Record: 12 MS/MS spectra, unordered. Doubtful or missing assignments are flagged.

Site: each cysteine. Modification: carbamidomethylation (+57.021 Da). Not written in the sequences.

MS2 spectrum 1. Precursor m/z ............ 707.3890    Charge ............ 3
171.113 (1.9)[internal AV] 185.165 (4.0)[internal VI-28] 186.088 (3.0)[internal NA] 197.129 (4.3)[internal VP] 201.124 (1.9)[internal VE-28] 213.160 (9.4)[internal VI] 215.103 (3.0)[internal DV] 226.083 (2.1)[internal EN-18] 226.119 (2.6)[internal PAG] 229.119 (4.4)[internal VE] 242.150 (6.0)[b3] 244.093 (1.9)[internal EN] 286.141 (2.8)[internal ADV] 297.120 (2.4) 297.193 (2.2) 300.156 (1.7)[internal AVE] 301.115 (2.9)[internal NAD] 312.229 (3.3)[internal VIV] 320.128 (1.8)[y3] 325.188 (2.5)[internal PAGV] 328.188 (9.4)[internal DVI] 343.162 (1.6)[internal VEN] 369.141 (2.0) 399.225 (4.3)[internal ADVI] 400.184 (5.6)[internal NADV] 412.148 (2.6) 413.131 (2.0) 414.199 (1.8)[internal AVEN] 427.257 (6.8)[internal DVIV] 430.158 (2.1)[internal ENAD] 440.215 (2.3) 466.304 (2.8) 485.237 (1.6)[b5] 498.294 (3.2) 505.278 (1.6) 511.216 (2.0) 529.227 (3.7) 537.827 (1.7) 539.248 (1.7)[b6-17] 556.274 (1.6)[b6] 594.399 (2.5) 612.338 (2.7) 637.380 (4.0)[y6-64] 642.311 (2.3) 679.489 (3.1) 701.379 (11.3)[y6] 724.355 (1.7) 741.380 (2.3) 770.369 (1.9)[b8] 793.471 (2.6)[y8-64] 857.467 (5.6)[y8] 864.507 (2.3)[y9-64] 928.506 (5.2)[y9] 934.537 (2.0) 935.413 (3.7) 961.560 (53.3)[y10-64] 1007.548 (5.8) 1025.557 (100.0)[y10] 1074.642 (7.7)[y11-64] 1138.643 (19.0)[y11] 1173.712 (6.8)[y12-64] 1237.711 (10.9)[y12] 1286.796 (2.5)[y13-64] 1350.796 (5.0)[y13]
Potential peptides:
  AAVENADVIVIPAGVPRKPGM[+15.9949] [80%]
  AAVENADVIVIPAGVPRKP[+15.9949]GM [20%]
Same sequence; the site is what is uncertain.
Protein match: Malate dehydrogenase, mitochondrial (mdh-2, O02640); Observed mass: 2119.145 Da

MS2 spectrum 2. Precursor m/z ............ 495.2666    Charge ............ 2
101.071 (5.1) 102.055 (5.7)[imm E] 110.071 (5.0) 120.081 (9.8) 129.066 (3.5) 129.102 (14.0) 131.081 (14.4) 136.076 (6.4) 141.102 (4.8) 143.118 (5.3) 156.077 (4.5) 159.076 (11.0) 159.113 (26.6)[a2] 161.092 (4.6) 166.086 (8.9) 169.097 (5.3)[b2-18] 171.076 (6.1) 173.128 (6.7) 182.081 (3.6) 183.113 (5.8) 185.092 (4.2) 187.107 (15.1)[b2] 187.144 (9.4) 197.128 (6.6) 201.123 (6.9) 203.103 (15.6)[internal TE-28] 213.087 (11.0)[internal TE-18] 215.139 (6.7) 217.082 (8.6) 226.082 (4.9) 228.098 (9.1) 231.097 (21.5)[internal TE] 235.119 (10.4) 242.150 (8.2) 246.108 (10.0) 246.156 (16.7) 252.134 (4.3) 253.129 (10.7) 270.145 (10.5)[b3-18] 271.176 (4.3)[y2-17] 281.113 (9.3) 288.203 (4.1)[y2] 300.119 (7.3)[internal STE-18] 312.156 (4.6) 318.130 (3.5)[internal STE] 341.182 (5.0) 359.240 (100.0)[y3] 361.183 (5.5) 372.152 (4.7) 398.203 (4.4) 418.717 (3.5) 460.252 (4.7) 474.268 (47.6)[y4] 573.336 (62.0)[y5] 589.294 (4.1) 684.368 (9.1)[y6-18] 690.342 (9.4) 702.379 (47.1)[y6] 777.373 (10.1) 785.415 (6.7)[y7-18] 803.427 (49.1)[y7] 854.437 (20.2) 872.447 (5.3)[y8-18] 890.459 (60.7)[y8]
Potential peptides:
  VSTEVDARL [99%]
Formula: C41H72N12O16; Protein match: Transaldolase (tald-1, Q966C7); Observed mass: 988.519 Da

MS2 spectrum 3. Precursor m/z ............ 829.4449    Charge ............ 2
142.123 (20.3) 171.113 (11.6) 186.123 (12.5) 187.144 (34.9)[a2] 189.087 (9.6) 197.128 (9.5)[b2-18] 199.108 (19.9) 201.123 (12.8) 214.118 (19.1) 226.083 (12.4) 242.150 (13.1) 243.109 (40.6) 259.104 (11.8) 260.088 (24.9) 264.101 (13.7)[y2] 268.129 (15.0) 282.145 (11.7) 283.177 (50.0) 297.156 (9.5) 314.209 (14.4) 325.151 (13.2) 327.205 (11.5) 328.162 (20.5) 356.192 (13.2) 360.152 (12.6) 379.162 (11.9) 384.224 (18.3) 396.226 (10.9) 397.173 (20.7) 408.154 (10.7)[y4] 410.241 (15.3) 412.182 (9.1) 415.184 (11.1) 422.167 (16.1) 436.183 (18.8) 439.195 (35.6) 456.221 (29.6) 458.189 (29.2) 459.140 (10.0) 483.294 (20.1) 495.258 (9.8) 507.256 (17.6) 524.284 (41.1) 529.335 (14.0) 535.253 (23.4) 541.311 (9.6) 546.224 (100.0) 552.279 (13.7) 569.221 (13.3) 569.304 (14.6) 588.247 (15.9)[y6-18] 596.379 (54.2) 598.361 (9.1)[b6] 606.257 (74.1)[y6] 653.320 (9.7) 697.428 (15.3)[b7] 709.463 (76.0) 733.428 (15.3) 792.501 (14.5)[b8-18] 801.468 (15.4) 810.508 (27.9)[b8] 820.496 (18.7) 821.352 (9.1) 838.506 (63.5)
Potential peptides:
  ITPGKTVLIEPTSGNM [90%]
Formula: C72H124N18O24S; Protein match: Bifunctional L-3-cyanoalanine synthase/cysteine synthase (cysl-2, O45679); Observed mass: 1656.875 Da

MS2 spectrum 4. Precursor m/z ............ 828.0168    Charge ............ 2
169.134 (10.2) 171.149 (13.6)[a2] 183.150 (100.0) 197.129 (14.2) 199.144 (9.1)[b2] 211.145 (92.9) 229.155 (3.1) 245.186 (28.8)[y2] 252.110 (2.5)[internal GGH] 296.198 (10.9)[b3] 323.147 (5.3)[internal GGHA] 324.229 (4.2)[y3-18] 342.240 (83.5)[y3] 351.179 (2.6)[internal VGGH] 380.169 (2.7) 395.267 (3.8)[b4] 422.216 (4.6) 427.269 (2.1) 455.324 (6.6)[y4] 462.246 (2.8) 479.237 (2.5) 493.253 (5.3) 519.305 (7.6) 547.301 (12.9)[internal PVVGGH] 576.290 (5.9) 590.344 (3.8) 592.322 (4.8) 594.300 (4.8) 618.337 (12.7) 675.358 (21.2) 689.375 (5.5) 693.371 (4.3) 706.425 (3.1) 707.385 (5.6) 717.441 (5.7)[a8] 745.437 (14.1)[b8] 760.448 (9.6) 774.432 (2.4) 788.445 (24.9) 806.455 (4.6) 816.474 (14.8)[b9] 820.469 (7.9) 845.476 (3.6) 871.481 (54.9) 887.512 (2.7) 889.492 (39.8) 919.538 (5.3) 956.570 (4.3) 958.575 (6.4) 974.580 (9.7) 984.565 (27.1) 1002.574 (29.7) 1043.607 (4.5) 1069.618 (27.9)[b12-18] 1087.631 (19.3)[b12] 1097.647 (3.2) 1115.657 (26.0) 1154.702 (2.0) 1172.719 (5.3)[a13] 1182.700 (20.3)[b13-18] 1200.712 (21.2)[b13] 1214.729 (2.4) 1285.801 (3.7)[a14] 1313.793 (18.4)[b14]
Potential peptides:
  VVPVVGGHAGITIIPLL [99%]
Formula: C79H135N19O19; Protein match: Malate dehydrogenase, mitochondrial (mdh-2, O02640); Observed mass: 1654.019 Da

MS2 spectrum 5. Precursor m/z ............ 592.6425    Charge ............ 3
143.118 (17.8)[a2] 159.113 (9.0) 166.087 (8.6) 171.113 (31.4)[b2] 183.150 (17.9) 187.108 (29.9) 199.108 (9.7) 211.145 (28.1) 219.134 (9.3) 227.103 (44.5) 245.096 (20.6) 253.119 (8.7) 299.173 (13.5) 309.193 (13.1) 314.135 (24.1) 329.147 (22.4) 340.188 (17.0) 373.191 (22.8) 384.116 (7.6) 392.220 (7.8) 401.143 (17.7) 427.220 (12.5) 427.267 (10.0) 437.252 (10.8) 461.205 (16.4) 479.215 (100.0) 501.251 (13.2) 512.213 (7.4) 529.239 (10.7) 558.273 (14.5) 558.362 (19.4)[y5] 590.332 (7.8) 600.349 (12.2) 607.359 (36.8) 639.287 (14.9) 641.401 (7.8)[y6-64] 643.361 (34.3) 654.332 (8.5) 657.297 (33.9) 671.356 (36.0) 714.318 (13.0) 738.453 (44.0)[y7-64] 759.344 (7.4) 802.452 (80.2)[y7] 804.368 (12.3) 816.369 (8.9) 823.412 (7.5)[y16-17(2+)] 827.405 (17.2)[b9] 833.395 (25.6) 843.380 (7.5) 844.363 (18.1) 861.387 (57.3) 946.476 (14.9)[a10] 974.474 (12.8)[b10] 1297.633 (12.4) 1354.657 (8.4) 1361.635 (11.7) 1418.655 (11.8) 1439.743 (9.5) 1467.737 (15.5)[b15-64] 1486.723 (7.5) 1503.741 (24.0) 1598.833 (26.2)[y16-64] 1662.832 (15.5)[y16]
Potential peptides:
  IGGGNDKQGFPM[+15.9949]KQGIL [90%]
Formula: C77H126N22O24S; Protein match: Small ribosomal subunit protein eS6 (rps-6, Q9NEN6); Observed mass: 1774.906 Da

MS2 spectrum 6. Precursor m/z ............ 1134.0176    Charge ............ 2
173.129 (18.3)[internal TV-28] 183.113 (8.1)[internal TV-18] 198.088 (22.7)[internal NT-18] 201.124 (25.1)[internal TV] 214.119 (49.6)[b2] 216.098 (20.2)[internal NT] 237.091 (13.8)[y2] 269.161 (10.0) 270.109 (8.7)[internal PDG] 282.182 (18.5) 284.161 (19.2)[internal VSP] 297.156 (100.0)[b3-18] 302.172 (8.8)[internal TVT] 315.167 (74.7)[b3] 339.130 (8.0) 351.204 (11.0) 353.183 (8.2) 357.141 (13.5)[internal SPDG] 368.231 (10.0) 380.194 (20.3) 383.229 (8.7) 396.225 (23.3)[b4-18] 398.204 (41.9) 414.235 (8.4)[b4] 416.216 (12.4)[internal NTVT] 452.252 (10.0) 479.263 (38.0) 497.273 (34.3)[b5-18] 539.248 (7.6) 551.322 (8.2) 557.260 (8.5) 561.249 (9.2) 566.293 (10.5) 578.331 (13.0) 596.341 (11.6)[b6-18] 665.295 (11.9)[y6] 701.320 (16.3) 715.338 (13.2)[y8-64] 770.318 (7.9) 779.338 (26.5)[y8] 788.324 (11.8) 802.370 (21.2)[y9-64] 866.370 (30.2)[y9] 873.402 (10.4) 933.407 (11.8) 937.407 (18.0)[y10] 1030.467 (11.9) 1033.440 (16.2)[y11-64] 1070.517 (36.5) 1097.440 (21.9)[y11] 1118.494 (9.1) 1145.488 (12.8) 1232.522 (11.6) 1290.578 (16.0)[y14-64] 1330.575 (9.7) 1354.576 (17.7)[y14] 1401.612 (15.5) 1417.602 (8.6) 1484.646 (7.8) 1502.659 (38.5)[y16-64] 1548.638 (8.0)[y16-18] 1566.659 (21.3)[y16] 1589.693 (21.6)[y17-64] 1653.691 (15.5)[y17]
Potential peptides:
  VNTVTVSPDGSLCASGGKDGQAM[+15.9949] [99%]
Formula: C90H151N27O37S2; Protein match: Small ribosomal subunit protein RACK1 (rack-1, Q21215); Observed mass: 2266.021 Da

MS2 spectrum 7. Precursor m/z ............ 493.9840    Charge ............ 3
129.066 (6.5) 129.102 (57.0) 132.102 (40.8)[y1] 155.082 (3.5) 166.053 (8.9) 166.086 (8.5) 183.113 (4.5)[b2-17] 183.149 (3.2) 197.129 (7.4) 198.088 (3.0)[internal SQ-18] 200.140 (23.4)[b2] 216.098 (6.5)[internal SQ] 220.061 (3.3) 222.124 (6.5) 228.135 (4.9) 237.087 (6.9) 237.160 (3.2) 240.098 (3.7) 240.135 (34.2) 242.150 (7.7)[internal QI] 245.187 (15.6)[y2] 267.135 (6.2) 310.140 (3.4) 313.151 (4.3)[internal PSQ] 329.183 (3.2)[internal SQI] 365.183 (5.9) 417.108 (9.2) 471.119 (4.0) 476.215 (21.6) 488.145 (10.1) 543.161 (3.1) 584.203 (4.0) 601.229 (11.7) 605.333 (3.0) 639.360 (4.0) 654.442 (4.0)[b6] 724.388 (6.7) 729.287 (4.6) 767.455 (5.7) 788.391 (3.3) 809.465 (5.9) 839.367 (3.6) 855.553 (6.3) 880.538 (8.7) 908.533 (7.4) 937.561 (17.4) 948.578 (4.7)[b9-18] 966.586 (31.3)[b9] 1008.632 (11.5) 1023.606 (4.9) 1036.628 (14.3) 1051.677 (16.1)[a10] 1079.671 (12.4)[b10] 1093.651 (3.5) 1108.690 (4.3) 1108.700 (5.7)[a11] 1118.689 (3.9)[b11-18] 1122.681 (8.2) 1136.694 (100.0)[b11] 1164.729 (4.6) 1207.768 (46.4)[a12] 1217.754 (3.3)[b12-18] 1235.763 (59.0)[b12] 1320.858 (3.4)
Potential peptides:
  AKKGLRPSQIGVIL [99%]
Formula: C67H122N20O17; Protein match: Small ribosomal subunit protein uS15 (rps-13, P51404); Observed mass: 1478.930 Da

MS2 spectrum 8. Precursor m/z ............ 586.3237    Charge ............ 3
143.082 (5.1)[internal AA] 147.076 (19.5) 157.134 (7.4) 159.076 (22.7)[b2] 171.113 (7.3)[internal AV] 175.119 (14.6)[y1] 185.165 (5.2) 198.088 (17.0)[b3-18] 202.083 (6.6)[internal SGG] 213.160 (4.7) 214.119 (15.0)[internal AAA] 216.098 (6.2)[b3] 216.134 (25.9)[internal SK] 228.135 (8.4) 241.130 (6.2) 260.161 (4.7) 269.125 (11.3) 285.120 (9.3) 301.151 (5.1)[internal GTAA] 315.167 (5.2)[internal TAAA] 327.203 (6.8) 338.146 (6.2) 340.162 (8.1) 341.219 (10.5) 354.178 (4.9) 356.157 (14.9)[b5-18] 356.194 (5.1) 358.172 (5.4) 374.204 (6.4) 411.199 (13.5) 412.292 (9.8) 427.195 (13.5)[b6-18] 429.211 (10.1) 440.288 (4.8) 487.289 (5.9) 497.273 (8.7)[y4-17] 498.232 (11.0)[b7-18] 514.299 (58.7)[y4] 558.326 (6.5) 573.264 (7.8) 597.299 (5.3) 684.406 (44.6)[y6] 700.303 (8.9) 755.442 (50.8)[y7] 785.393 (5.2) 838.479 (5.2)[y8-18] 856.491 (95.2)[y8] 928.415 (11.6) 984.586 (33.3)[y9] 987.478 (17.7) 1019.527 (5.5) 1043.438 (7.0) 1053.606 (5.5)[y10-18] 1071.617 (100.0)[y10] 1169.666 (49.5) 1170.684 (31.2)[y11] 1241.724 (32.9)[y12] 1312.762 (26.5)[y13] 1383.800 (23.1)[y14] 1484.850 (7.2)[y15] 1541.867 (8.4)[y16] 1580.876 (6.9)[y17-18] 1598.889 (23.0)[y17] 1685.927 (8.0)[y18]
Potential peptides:
  ASGGTAAAVSKTAVAPIER [99%]
Formula: C74H129N23O26; Observed mass: 1755.949 Da

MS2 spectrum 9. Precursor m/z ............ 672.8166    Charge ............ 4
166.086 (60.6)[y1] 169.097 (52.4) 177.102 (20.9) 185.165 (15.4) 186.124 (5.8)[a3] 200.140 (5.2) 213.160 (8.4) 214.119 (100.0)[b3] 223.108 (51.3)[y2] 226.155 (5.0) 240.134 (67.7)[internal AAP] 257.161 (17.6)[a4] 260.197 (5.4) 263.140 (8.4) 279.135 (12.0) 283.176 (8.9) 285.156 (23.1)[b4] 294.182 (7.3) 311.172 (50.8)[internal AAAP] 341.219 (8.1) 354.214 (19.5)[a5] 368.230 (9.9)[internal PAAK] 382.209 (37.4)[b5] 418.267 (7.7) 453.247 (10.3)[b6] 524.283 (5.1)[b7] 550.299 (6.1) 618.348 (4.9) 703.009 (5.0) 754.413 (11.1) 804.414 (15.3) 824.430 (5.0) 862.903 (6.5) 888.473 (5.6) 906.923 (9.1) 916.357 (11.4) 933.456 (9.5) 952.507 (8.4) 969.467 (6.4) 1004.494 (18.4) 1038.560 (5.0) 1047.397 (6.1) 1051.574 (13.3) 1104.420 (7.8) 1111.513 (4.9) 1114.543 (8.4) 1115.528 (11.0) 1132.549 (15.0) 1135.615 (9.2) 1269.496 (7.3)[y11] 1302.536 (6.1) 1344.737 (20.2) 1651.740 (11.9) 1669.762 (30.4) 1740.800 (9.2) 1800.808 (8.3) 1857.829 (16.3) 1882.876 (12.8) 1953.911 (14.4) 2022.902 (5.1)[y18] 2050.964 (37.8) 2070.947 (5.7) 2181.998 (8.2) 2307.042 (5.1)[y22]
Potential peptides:
  AAAAPAAAAPAAKKEEPKEESDDDMGF [90%]
Formula: C114H178N30O43S; Protein match: Large ribosomal subunit protein uL10 (rplp-0, Q93572); Observed mass: 2687.237 Da

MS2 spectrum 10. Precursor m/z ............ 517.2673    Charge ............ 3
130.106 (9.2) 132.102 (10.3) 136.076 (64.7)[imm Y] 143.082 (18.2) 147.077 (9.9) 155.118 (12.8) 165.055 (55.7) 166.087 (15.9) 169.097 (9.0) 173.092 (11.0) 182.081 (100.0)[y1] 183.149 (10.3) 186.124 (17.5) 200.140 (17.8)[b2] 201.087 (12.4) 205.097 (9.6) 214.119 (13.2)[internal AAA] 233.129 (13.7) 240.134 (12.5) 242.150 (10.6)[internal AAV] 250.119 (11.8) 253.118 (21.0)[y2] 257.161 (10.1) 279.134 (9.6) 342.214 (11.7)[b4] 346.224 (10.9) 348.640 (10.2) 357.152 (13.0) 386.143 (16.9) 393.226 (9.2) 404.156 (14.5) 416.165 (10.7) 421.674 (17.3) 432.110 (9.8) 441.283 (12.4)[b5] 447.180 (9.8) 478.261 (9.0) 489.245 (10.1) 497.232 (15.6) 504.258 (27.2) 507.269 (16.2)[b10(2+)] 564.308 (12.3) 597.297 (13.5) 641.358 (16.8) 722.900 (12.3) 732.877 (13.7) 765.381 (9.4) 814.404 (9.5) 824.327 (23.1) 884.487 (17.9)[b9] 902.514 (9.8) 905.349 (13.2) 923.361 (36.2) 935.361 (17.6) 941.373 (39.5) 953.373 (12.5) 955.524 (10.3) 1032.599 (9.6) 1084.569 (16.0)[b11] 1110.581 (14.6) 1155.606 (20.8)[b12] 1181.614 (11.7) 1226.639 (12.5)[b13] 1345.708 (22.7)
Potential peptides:
  KAAAVDKEAEAAAAAY [99%]
Formula: C67H108N18O24; Protein match: SUppressor of Tau pathology (sut-1, A9D649); Observed mass: 1548.780 Da

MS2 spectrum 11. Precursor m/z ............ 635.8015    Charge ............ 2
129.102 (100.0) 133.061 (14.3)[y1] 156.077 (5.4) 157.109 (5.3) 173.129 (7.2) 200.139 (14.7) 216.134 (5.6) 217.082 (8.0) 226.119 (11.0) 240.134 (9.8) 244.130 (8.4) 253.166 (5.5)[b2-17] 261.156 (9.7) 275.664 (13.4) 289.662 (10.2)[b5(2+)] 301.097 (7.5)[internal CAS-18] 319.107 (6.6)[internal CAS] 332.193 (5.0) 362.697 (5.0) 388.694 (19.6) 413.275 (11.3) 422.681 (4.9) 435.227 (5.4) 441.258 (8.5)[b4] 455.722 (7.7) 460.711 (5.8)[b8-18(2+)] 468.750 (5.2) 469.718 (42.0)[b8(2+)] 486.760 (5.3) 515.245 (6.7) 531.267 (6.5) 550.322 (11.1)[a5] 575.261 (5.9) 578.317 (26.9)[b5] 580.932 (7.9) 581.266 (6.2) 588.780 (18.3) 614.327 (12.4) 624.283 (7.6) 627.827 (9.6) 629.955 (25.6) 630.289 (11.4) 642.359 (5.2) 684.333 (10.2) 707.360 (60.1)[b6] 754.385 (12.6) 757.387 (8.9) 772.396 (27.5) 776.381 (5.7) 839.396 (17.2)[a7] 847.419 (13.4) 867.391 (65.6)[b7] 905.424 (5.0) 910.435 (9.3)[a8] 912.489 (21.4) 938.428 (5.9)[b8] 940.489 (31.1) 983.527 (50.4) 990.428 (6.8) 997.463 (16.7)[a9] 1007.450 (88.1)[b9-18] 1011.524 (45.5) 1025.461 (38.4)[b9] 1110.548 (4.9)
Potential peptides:
  LRGNHECASIN [99%]
Formula: C50H83N19O18S; Observed mass: 1269.588 Da

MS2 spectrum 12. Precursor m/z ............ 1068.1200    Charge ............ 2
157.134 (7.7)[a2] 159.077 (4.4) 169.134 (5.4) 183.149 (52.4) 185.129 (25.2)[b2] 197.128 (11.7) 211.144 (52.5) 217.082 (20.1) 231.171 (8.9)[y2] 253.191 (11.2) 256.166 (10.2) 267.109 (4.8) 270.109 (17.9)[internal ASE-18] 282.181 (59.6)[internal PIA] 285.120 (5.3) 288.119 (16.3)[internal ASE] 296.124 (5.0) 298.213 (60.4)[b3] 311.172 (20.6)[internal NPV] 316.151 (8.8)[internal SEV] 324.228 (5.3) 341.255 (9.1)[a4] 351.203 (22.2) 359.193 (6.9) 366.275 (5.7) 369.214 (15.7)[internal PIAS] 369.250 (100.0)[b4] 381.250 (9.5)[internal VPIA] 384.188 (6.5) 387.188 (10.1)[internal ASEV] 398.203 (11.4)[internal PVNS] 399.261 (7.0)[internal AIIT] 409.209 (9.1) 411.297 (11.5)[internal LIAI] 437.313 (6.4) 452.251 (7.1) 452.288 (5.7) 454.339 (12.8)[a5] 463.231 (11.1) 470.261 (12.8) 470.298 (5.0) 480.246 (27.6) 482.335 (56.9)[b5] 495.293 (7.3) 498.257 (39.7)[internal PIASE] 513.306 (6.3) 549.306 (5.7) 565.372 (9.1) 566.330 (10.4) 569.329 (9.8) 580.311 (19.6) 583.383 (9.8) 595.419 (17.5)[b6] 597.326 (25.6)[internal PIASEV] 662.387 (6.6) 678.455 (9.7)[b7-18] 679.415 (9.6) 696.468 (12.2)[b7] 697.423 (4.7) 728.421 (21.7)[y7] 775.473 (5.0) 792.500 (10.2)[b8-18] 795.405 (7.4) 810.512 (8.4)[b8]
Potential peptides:
  ALIAIITNPVNSTVPIASEVL [90%]
Formula: C97H167N23O30; Protein match: Malate dehydrogenase, mitochondrial (mdh-2, O02640); Observed mass: 2134.225 Da

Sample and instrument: The origin of the sample is Caenorhabditis elegans. Enzyme used for proteolysis: chymotrypsin.